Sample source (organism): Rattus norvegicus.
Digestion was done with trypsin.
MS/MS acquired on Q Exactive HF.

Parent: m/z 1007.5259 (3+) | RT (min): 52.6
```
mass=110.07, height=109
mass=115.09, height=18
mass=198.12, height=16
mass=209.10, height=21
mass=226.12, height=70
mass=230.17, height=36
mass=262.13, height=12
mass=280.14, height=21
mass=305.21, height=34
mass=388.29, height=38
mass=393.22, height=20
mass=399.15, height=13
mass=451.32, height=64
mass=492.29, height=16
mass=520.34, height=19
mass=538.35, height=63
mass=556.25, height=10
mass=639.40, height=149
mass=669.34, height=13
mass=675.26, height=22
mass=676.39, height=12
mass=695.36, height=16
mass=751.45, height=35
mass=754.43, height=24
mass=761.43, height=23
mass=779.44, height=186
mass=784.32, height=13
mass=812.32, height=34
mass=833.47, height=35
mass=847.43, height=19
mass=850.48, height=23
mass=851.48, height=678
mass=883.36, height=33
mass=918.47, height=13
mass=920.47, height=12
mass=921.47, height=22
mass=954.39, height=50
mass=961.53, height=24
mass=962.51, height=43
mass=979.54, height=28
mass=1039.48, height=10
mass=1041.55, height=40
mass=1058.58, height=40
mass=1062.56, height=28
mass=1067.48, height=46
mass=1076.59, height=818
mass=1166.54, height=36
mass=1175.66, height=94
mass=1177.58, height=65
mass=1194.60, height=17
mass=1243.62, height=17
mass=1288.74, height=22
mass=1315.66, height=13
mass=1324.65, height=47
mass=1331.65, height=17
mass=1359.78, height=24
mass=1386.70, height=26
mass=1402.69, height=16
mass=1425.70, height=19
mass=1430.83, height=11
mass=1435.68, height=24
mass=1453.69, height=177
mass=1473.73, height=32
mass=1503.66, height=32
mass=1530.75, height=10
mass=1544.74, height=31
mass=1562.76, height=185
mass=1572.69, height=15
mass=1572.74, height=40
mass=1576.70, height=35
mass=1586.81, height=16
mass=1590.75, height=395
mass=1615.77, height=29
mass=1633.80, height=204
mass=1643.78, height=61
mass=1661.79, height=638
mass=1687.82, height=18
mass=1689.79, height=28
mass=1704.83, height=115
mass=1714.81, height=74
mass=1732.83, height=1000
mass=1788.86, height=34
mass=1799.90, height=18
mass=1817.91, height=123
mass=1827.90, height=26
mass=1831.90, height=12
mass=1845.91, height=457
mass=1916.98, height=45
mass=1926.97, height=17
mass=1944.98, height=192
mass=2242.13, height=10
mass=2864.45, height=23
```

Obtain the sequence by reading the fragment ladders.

For precursor m/z 1007.5259 and charge 3+: neutral mass 3019.556 Da.

For the y series, read from the C-terminus and start from water plus a proton (19.018):
y1 451.32: +432.30 = K(+304.21)
y2 538.35: +87.03 = S
y3 639.40: +101.05 = T
y4 754.43: +115.03 = D
y5 851.48: +97.05 = P
y6 979.54: +128.06 = Q
y7 1076.59: +97.05 = P
y8 1175.66: +99.07 = V
y9 1288.74: +113.08 = L/I
y10 1359.78: +71.04 = A
y? 2242.13: +882.35 = an unresolved gap
Remainder from the last y ion to MH+: 778.43 = an unresolved gap

b ions, from the N-terminus, starting at a proton (1.007):
b? 779.44: +778.43 = an unresolved gap
b? 1062.56: +283.12 = a gap that fits P + W (order open)
b? 1177.58: +115.02 = D
b? 1324.65: +147.07 = F
b? 1453.69: +129.04 = E
b? 1590.75: +137.06 = H
b? 1661.79: +71.04 = A
b? 1732.83: +71.04 = A
b? 1845.91: +113.08 = L/I
b? 1944.98: +99.07 = V

From these steps alone: [778.43][283.12]DFEHAALVPQPDTSK[TMTpro]. Read L as L or I.

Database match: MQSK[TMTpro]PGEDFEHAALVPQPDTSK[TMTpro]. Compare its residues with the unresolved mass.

778.43 Da is MQSK[TMTpro], whose residues add up to 778.433.
283.12 Da is PGE, whose residues add up to 283.117.
Its calculated mass is 3019.557 Da, and the precursor gives 3019.556.

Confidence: 99%
Labelled peaks:
  451.32 y1
  538.35 y2
  639.40 y3
  754.43 y4
  851.48 y5
  979.54 y6
  1076.59 y7
  1175.66 y8
  1288.74 y9
  1359.78 y10
  2242.13 y18
  779.44 b4
  1062.56 b7
  1177.58 b8
  1324.65 b9
  1453.69 b10
  1590.75 b11
  1661.79 b12
  1732.83 b13
  1845.91 b14
  1944.98 b15
  520.34 y2-H2O
  833.47 y5-H2O
  961.53 y6-H2O
  962.51 y6-NH3
  1058.58 y7-H2O
  761.43 b4-H2O
  1435.68 b10-H2O
  1572.74 b11-H2O
  1643.78 b12-H2O
  1714.81 b13-H2O
  1827.90 b14-H2O
  1926.97 b15-H2O
  751.45 a4
  1425.70 a10
  1562.76 a11
  1633.80 a12
  1704.83 a13
  1817.91 a14
  1916.98 a15
  198.12 internal PQ-CO
  209.10 internal HA
  226.12 internal PQ
  280.14 internal HAA
  393.22 internal HAAL
  399.15 internal PGED
  675.26 internal PGEDFE
  110.07 imm H
  305.21 whole tag